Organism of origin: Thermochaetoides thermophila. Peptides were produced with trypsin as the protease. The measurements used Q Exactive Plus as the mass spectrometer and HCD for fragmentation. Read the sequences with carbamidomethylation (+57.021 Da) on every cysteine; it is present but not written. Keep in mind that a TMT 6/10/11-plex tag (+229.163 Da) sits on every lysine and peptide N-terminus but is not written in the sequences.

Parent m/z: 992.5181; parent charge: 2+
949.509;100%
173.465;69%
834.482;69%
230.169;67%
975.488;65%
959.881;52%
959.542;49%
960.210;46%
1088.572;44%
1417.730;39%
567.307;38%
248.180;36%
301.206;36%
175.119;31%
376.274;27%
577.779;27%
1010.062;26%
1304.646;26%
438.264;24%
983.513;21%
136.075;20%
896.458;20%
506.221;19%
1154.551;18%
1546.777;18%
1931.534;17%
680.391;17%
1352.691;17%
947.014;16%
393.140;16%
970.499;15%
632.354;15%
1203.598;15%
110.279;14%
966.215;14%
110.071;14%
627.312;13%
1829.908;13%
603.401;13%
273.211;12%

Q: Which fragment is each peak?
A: y1 at 175.12; y5 at 632.35; y9 at 1088.57; y10 at 1203.60; y11 at 1304.65; y12 at 1417.73; y13 at 1546.78; b1 at 301.21; b2 at 438.26; b3 at 567.31; b4 at 680.39; b6 at 896.46; b8 at 1154.55; b8++ at 577.78; b9++ at 627.31; b10 at 1352.69; a1 at 273.21; prec-H2O++ at 983.51; imm(H) at 110.07; whole tag at 230.17

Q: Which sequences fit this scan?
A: AHELTDEEVVALCLR (prob. 0.99)

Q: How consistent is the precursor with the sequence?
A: Calculated m/z 992.5222 implies an error of -4.1 ppm.

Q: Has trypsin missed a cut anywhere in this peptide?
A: None were missed.

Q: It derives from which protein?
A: 3-hydroxy-3-methylglutaryl coenzyme A reductase (CTHT_0055290, G0SBZ0, Chaetomium thermophilum), residues 723 to 737.